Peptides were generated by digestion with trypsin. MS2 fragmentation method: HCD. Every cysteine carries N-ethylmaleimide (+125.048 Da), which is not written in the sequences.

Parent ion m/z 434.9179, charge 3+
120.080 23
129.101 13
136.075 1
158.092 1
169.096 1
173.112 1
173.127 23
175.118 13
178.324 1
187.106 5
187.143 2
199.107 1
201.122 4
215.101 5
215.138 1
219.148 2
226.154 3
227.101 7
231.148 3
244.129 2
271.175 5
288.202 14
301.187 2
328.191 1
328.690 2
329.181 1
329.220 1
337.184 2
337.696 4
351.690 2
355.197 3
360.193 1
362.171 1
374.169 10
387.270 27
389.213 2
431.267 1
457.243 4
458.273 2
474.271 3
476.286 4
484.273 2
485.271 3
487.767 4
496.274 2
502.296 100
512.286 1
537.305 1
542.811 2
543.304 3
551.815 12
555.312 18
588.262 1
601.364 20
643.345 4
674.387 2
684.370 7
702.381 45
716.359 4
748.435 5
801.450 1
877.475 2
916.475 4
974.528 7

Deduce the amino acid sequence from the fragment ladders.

The neutral mass calculated from the precursor m/z 434.9179 and charge 3+ is 1301.732 Da.

Reading from the C-terminal end, the y series starts at water plus a proton (19.018):
y1 175.118: +156.100 = R
y2 288.202: +113.084 = L/I
y3 387.270: +99.068 = V
y4 502.296: +115.026 = D
y5 601.364: +99.068 = V
y6 748.435: +147.071 = F
y7 877.475: +129.040 = E
y8 974.528: +97.053 = P
Gap from the last y ion to MH+: 328.21 = residues not identified by this step

b ladder from the N-terminus, baseline proton = 1.007:
b2 201.122: +200.115 = a gap (could be L/I + S, or T + V, in either order)
b3 329.220: +128.098 = K
b5 555.312: +226.092 = a gap (could be E + P, in either order)
b6 702.381: +147.069 = F
b7 801.450: +99.069 = V
b8 916.475: +115.025 = D
Remaining mass between the last b ion and MH+ - H2O: 368.25 = residues not identified by this step

Combined: {200.115}KPEFVDVLR. These steps give only the mass of each gap. Any L could be I.

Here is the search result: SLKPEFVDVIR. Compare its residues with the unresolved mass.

200.115 Da is SL, whose residues add up to 200.116.
The whole peptide comes to 1301.734 Da, against 1301.732 measured.

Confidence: 99%
Assigned peaks:
mz,ion
120.080,imm(F)
158.092,y1-NH3
173.127,a2
175.118,y1
187.106,int VD-CO
199.107,int PE-CO
201.122,b2
215.101,int VD
226.154,int KP
227.101,int PE
271.175,y2-NH3
288.202,y2
301.187,y5++
329.220,b3
337.184,int KPE-H2O
351.690,b6++
355.197,int KPE
362.171,int FVD
374.169,int PEF
387.270,y3
485.271,y4-NH3
487.767,y8++
502.296,y4
537.305,b5-H2O
542.811,y9-H2O++
543.304,y9-NH3++
551.815,y9++
555.312,b5
588.262,int PEFVD
601.364,y5
674.387,a6
684.370,b6-H2O
702.381,b6
748.435,y6
801.450,b7
877.475,y7
916.475,b8
974.528,y8